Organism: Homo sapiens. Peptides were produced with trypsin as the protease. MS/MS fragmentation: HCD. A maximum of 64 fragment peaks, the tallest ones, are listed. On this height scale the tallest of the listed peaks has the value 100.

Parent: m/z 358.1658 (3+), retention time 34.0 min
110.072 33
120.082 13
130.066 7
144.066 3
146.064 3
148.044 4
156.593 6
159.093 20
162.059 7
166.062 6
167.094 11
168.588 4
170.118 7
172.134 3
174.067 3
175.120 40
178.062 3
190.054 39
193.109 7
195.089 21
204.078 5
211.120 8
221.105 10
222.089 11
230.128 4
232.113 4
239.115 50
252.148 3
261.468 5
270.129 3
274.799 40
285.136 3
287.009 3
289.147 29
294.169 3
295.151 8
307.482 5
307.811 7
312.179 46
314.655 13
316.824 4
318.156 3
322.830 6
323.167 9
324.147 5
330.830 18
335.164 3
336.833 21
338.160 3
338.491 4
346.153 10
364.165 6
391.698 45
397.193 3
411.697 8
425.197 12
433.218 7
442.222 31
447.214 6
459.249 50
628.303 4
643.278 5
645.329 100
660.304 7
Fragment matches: {"y1 +R": 175.12, "y2 +H": 312.18, "y2 2+": 156.59, "y3 +F": 459.25, "y3 2+": 230.13, "y4 +W": 645.33, "y4 2+": 323.17, "y5 2+ +H": 391.70, "y5 3+": 261.47, "y6 2+ +T": 442.22, "b1 +[Acetyl]-M[Oxidation]": 190.05, "y2-H2O": 294.17, "y2-NH3": 295.15, "y4-NH3": 628.30, "y4-NH3 2+": 314.66, "y6-H2O 2+": 433.22, "b3-CH4SO": 364.17, "a1": 162.06, "precursor-CH4SO 3+": 336.83, "int(TH-CO)": 211.12, "int(TH-H2O)": 221.11, "int(TH)": 239.12, "int(FH)": 285.14, "int(HW)": 324.15, "int(THW)": 425.20, "Imm-H": 110.07, "Imm-F": 120.08, "Imm-W": 159.09}
Peptide call: [Acetyl]-M[Oxidation]THWFHR (almost certain)
PTMs: acetylation on the N-terminus and oxidation on M1; Chemical formula: C49H65N15O11S; Monoisotopic mass: 1071.4709 Da; Precursor mass error: +4.4 ppm; Bond coverage: 6 of 6; Measured neutral mass: 1071.476 Da